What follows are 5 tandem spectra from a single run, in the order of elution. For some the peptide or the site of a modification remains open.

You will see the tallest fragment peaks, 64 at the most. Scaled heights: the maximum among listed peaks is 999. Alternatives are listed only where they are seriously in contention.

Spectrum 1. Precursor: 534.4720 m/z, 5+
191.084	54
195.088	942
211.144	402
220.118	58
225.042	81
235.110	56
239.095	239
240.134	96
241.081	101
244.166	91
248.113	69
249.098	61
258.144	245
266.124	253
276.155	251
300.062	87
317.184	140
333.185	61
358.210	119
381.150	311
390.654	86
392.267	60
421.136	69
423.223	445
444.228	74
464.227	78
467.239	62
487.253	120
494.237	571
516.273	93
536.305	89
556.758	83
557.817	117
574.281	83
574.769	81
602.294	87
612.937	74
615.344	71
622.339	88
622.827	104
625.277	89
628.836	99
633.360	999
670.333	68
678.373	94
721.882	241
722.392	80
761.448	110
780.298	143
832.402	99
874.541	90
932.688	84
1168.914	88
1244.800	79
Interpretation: GHADLMQHKEATSQEELKPLFEK with an M+2 precursor 0.98
Modified residues: none
Formula: C116H184N32O38S
Protein match: Betaine--homocysteine S-methyltransferase 1 (bhmt, B5DGE7)
Annotation: 633.360 = y5; 195.088 = b2; 494.237 = b5; 423.223 = y3; 211.144 = int(PL); 381.150 = b4; 266.124 = b3; 276.155 = y2; 258.144 = y2-H2O; 317.184 = y5^2+; 487.253 = int(PLFE); 358.210 = int(PLF); 557.817 = y9-H2O^2+; 761.448 = y6; 874.541 = y7; 536.305 = y4; 625.277 = b6; 622.339 = y10-NH3^2+; 615.344 = y5-H2O; 248.113 = b3-H2O

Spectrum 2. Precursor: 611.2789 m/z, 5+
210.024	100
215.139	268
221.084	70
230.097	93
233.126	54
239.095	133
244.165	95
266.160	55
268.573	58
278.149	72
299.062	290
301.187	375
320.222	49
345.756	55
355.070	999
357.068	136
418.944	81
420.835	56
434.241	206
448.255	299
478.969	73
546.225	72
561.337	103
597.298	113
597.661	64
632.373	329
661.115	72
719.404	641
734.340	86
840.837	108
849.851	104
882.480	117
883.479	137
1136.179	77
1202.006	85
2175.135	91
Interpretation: TLSAGSHAEHDGKPYC(cam)NSPC(cam)YSALFGPK with an M+1 precursor 0.70 / TLSAGSHAEHDGKPYC(cam)N(deam)SPC(cam)YSALFGPK 0.20
A deamidated peptide is hard to tell from a heavier isotope of the unmodified one.
Protein match: Cysteine-rich protein 1 (CRIP1, C0H7Q9)
Annotation, assuming the first: 719.404 = y7; 301.187 = y3; 632.373 = y6; 448.255 = y4; 215.139 = b2; 883.479 = y8 13C; 882.480 = y8; 561.337 = y5; 244.165 = y2; 1202.006 = b22-NH3^2+

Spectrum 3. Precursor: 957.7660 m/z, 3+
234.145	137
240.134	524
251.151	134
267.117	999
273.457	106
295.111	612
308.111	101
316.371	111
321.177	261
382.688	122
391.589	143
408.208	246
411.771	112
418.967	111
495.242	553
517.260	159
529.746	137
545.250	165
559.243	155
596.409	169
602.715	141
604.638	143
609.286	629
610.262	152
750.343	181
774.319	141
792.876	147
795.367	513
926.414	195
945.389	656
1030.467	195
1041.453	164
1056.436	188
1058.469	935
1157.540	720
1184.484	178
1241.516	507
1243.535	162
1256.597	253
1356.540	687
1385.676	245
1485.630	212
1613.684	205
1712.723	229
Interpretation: MYLHNDGNLVVEKDGEEMWNSSSSK with an M+2 precursor 0.99
Modified residues: none
Formula: C121H185N33O44S2
Protein match: Mannose-specific lectin (LOC106597230, A0A1S3QW80)
Annotation: 267.117 = a2; 1058.469 = b9; 1157.540 = b10; 1356.540 = y12; 945.389 = b8; 609.286 = y6; 295.111 = b2; 495.242 = y5; 795.367 = y7; 1241.516 = y11; 321.177 = y3; 1256.597 = b11; 408.208 = y4; 1385.676 = b12; 1712.723 = y15; 1613.684 = y14; 926.414 = y8; 1184.484 = y10; 545.250 = b4; 1041.453 = b9-NH3; 517.260 = a4; 774.319 = b6; 234.145 = y2; 529.746 = b9^2+; 251.151 = int(LH)

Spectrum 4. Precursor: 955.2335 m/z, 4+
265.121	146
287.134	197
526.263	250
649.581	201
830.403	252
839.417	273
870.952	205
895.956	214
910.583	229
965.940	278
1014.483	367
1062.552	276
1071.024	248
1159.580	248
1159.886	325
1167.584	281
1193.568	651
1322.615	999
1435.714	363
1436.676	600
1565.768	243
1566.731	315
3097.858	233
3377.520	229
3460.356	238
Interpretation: IVKPNGEKPDEFESGISQALLELEMNSDMKAQLR with an M+1 precursor 0.50 / IVKPN(deam)GEKPDEFESGISQALLELEMNSDMKAQLR 0.35
A deamidated peptide is hard to tell from a heavier isotope of the unmodified one.
Protein match: 40S ribosomal protein S7 (RS7, C0H7D8)
Annotation, assuming the first: 1322.615 = y11; 1193.568 = y10; 1435.714 = y12; 1167.584 = y21^2+; 1062.552 = y9; 839.417 = y14^2+; 830.403 = y14-H2O^2+; 526.263 = int(PNGEK); 1159.580 = y31^3+; 895.956 = y15^2+; 870.952 = b16^2+; 287.134 = int(SQA)

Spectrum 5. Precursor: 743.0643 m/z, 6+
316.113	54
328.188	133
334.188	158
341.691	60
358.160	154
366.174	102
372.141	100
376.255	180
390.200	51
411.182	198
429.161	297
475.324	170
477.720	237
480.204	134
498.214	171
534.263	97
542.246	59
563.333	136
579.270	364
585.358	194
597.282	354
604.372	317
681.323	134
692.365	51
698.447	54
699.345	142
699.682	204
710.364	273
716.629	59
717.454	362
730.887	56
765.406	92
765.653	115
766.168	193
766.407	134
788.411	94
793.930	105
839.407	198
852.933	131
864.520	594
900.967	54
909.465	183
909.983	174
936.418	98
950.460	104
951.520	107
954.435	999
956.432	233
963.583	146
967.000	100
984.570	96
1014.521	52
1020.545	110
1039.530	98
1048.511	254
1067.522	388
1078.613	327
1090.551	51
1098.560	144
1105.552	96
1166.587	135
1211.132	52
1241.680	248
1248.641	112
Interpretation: C(cam)LHSVLEDLVLIPVHTKPEDSVKELDELYDVFLEVTKK with an M+3 precursor 0.90
Modified residues: carbamidomethylation on C1
Formula: C202H325N47O63S
Annotation: 954.435 = b8; 864.520 = y7; 1067.522 = b9; 579.270 = b5-H2O; 717.454 = y6; 597.282 = b5; 1078.613 = y9; 604.372 = y5; 429.161 = int(PEDS); 710.364 = b6; 1241.680 = y10; 477.720 = b8^2+; 839.407 = b7; 411.182 = b3; 376.255 = y3; 498.214 = b4; 475.324 = y4; 334.188 = int(PVH); 358.160 = int(LED); 963.583 = y8; 563.333 = int(PVHTK); 1166.587 = b10; 480.204 = b4-H2O; 328.188 = int(DLV); 1248.641 = y21^2+; 951.520 = b25^3+; 1039.530 = a9; 936.418 = b8-H2O; 534.263 = b9^2+; 390.200 = int(FLE)

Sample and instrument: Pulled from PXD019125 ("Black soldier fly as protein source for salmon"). The sample under study is from Salmo salar. Experimental condition: material: skin mucus; time: 7 weeks of feeding. Protease: trypsin. How were the spectra acquired? On Q Exactive, using HCD.